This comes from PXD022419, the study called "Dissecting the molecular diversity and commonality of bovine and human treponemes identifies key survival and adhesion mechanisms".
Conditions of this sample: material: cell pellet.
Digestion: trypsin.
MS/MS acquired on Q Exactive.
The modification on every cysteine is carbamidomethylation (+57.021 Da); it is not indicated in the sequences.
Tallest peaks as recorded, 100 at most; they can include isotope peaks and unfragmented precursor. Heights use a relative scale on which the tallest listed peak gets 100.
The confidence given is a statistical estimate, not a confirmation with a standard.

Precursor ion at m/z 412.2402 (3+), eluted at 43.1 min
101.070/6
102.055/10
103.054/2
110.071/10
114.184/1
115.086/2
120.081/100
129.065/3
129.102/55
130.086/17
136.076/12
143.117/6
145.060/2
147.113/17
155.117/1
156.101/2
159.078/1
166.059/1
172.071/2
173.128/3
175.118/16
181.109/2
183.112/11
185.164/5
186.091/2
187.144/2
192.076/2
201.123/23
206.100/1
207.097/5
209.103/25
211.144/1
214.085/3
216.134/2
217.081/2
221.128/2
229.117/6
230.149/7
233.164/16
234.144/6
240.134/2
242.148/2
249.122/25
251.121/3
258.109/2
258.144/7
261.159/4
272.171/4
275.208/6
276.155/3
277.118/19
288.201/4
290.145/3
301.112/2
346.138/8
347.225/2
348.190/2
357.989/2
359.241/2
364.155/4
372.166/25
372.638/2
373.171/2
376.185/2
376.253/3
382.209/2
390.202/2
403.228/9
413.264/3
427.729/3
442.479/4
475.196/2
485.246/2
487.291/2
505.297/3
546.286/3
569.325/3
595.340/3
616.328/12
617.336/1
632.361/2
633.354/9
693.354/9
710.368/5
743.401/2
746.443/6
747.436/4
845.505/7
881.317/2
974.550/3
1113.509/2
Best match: IFEVLQETKK
Certainty: confident
Could also be: none found
PTMs: none
Theoretical neutral mass: 1233.6969 Da
Explained intensity: 44%
From protein: Guanylate cyclase domain-containing protein (HMPREF9195_00536, A0AA87NSV4)
Protein positions: 709-718
Neutral mass: 1233.699 Da
Assignments: 101.070 = imm(Q), 102.055 = imm(E), 120.081 = imm(F), 129.102 = y1-H2O, 130.086 = y1-NH3, 147.113 = y1, 233.164 = a2, 261.159 = b2, 275.208 = y2, 376.185 = internal FEV, 376.253 = y3, 390.202 = b3, 487.291 = y4-H2O, 505.297 = y4, 616.328 = y5-NH3, 617.336 = y5-NH3 M+1, 633.354 = y5, 746.443 = y6, 845.505 = y7, 974.550 = y8